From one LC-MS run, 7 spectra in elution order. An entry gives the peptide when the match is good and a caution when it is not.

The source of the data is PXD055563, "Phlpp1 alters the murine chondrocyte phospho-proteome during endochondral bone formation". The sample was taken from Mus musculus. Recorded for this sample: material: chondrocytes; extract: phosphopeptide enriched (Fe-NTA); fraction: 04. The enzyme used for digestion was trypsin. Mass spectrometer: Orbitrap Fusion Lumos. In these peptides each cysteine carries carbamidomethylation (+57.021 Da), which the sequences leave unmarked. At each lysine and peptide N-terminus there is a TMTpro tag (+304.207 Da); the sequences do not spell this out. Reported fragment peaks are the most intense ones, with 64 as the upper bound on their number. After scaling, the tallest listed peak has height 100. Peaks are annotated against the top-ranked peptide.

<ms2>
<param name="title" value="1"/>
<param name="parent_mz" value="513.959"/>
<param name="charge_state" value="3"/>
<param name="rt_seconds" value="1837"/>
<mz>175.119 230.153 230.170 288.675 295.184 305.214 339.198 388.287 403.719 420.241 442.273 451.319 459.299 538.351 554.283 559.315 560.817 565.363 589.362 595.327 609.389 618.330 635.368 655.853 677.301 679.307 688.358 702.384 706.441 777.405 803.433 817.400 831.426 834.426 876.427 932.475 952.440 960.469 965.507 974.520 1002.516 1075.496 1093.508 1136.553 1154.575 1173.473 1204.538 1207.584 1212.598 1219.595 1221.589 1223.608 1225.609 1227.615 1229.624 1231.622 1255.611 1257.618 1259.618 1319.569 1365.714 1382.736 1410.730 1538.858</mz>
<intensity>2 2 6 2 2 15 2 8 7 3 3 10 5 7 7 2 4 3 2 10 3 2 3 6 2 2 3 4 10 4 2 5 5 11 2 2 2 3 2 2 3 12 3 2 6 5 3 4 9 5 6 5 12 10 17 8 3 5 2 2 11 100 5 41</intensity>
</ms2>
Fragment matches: y1 +K 451.319; y2 +S 538.351; y3 +A 609.389; y4 +P 706.441; y7(2+) +REE 560.817; b1 +D 420.241; b2(2+) +R 288.675; b4 +EE 834.426; b6 +PA 1002.516; b2-NH3 559.315; b3-NH3 688.358; b4-NH3 817.400; a6 974.520; intact tag 305.214
Peptide: DREEPASK
Posterior probability: 90%
Bond coverage: 6 of 7 | Protein: Lupus La protein homolog (Ssb, P32067)

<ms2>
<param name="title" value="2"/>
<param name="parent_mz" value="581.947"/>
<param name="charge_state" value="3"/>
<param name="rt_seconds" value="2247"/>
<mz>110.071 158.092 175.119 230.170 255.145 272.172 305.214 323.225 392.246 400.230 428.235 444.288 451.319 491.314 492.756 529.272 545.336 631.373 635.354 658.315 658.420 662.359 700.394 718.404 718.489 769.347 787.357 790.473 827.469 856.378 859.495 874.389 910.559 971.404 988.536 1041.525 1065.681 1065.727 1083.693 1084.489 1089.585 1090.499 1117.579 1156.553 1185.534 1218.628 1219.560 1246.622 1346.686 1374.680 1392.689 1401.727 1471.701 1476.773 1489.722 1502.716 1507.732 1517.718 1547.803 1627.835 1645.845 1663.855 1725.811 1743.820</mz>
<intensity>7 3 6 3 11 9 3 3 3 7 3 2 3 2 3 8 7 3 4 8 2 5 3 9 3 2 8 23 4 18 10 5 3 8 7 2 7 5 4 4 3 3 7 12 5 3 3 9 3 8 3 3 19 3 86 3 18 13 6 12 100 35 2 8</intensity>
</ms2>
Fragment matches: y1 +R 175.119; y2 +P 272.172; y3 +Q 400.230; y4 +E 529.272; y5 +E 658.315; y6 +E 787.357; b4 790.473; y1-NH3 158.092; y2-NH3 255.145; y6-H2O 769.347; y7-H3PO4 856.378; y8-H3PO4 971.404; y9-H3PO4 1084.489; y10-H3PO4 1185.534; b2-NH3 545.336; b3-NH3 658.420; b5-H3PO4 859.495; b6-H3PO4 988.536; b7-H3PO4 1117.579; b8-H3PO4 1246.622; b9-H3PO4 1374.680; p 1743.820; intact tag 305.214
Peptide: RTLDS(ph)EEEQPR
Posterior probability: 99%
Bond coverage: 7 of 10 | Protein: HIRA-interacting protein 3 (Hirip3, Q8BLH7)

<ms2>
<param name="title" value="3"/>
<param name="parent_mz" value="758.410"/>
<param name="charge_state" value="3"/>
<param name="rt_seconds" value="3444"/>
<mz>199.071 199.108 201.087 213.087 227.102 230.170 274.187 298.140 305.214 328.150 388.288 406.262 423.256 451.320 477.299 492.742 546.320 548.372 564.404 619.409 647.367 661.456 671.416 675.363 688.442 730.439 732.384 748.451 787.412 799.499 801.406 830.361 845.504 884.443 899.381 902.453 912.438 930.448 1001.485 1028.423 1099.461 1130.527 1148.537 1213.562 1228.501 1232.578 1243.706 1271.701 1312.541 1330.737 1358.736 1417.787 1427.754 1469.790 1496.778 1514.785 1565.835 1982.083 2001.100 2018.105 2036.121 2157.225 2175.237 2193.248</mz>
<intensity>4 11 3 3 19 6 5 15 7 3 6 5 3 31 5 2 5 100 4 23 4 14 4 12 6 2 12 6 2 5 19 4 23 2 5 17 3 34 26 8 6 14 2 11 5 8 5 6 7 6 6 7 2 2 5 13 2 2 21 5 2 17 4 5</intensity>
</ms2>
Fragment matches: y1 +K 451.320; y2 +I 564.404; y3 +P 661.456; b3 +RIN 688.442; b10 1271.701; b11 +S 1358.736; b3-NH3 671.416; b12-H2O 1427.754; b13-H3PO4 1514.785; a10 1243.706; a11 1330.737; intact tag 305.214
Peptide: RINPPSSGGTSSS(ph)PIK
Posterior probability: 75%
Close rivals: RINPPSSGGTSS(ph)SPIK, probability 10%; other, probability 15%
Protein: POU domain, class 2, transcription factor 1 (Pou2f1, P25425)

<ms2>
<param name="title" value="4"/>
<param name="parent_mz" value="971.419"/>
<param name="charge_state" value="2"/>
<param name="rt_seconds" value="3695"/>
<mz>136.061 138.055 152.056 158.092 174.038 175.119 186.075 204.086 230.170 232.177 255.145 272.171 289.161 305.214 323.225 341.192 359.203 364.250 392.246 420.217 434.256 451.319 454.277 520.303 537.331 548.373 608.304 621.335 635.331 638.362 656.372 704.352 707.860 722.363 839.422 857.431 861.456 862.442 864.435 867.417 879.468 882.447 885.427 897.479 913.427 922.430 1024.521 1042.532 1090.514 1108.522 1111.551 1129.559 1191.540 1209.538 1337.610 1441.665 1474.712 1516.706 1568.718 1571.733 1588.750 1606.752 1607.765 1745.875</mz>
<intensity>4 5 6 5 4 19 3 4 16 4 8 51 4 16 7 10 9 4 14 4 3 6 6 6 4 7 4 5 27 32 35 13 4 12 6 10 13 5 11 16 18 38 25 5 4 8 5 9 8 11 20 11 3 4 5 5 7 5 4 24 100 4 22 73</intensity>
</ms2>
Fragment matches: y1 +R 175.119; y2 +P 272.171; b1 +S 392.246; b2 +Q 520.303; b3 +D 635.331; b4 +S 722.363; b5 +Y 885.427; y1-NH3 158.092; y2-NH3 255.145; y3-H3PO4 341.192; y4-H3PO4 454.277; y6-H3PO4 638.362; y11-H3PO4 1209.538; b4-H2O 704.352; b5-H2O 867.417; b8-H3PO4 1108.522; a1 364.250; a5 857.431; p-H3PO4(2+) 922.430; intact tag 305.214
Peptide: SQDSYPGS(ph)PSLS(ph)PR
Posterior probability: 70%
Close rivals: SQDS(ph)YPGSPSLS(ph)PR, probability 20%
Protein: Ran-binding protein 10 (Ranbp10, Q6VN19)

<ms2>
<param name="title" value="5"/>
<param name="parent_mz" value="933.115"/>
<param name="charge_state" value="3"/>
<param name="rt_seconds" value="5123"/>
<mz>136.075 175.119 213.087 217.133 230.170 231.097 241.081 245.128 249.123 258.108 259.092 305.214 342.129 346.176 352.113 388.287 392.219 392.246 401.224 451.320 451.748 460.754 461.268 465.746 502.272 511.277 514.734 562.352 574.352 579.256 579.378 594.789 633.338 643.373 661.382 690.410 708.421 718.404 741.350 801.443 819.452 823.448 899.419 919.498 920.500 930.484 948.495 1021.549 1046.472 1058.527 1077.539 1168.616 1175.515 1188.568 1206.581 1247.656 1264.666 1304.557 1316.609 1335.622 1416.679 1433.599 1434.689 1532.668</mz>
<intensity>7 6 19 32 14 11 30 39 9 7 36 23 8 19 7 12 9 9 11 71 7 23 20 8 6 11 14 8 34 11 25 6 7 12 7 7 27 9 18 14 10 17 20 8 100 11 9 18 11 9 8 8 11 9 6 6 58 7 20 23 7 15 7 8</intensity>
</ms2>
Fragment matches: y1 +K 451.320; y2 +Q 579.378; y3 +E 708.421; y4 +D 823.448; y5 +P 920.500; y5(2+) 460.754; y6 +T 1021.549; y6(2+) 511.277; y7 +F 1168.616; y8(2+) +P 633.338; b1 +S 392.246; b7 1046.472; b8 +E 1175.515; b9 +E 1304.557; b10 +E 1433.599; b11 +V 1532.668; y2-NH3 562.352; y3-H2O 690.410; y5-H2O(2+) 451.748; y6-H2O(2+) 502.272; y8-H2O 1247.656; b2-H3PO4 461.268; b3-H3PO4 574.352; b4-H3PO4 661.382; b4-H2O 741.350; b5-H3PO4 718.404; b6-H3PO4 819.452; b6-H2O 899.419; b7-H3PO4 948.495; b8-H3PO4 1077.539; b9-H3PO4 1206.581; b10-H3PO4 1335.622; b11-H3PO4 1434.689; int(PD) 213.087; int(PF-CO) 217.133; int(TE) 231.097; int(EE-H2O) 241.081; int(PF) 245.128; int(FT) 249.123; int(EQ) 258.108; int(EE) 259.092; int(PDE) 342.129; int(PFT) 346.176; intact tag 305.214
Peptide: SS(ph)ISGTEEEEVPFTPDEQK
Posterior probability: 95%
Bond coverage: 13 of 18

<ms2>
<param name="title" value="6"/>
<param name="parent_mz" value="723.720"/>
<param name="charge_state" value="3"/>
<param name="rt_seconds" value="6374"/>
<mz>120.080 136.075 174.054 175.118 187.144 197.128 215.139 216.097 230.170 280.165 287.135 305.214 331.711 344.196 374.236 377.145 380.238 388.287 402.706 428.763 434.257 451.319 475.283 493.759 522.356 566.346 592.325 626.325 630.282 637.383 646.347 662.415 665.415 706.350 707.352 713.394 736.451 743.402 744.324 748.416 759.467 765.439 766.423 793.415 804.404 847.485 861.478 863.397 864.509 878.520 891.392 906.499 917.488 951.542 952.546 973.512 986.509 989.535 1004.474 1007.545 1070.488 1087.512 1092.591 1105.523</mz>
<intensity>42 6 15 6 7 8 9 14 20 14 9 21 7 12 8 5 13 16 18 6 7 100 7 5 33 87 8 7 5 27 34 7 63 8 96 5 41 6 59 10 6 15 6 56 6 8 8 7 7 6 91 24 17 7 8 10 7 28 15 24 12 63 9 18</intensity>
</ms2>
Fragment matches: y1 +K 451.319; y2 +D 566.346; y3 +V 665.415; y4 +A 736.451; y5 +Q 864.509; y6 +S 951.542; b3 +S(ph)TG 630.282; b4 +N 744.324; b5 +F 891.392; b6 +L 1004.474; b7 +T 1105.523; y5-NH3 847.485; b2-H3PO4 475.283; b4-H3PO4 646.347; b5-H3PO4 793.415; b6-H3PO4 906.499; b7-H3PO4 1007.545; b7-H2O 1087.512; a5 863.397; int(LT-CO) 187.144; int(LT-H2O) 197.128; int(LT) 215.139; int(SQ) 216.097; int(SQA) 287.135; F immonium 120.080; intact tag 305.214; y6 13C 952.546
Peptide: S(ph)TGNFLTLSQAVDK
Posterior probability: 80%
Close rivals: ST(ph)GNFLTLSQAVDK, probability 20%
Protein: Leucine--tRNA ligase, cytoplasmic (Lars1, Q8BMJ2)

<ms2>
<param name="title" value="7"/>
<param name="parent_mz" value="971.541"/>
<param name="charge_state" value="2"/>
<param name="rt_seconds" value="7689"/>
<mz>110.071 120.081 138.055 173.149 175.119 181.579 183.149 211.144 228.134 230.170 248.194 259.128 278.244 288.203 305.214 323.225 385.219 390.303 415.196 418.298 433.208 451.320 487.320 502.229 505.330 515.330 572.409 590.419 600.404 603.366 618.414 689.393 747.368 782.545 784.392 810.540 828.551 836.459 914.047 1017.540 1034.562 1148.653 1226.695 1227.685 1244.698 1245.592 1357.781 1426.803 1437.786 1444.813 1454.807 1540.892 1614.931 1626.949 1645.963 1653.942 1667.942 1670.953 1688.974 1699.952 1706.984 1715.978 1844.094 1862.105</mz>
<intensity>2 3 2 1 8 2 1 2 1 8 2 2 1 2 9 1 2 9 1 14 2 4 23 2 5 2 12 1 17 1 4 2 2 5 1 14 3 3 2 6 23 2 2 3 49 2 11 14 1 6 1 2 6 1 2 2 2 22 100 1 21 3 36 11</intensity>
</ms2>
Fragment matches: y1 +R 175.119; y2 +L 288.203; y4 +LN 515.330; y6 +SS 689.393; y7 +F 836.459; y9 +PT 1034.562; y11 +PL 1244.698; y12 +L 1357.781; b1 +I 418.298; y3-NH3 385.219; y9-NH3 1017.540; y11-H2O 1226.695; y13-H3PO4 1426.803; b2-H3PO4 487.320; b3-H3PO4 600.404; b5-H3PO4 810.540; a1 390.303; int(LP-CO) 183.149; int(LP) 211.144; int(LN) 228.134; int(PTFS) 433.208; F immonium 120.081; intact tag 305.214
Peptide: IS(ph)LPLPTFSSLNLR
Posterior probability: 99%
Bond coverage: 9 of 13 | Protein: Vimentin (Vim, P20152)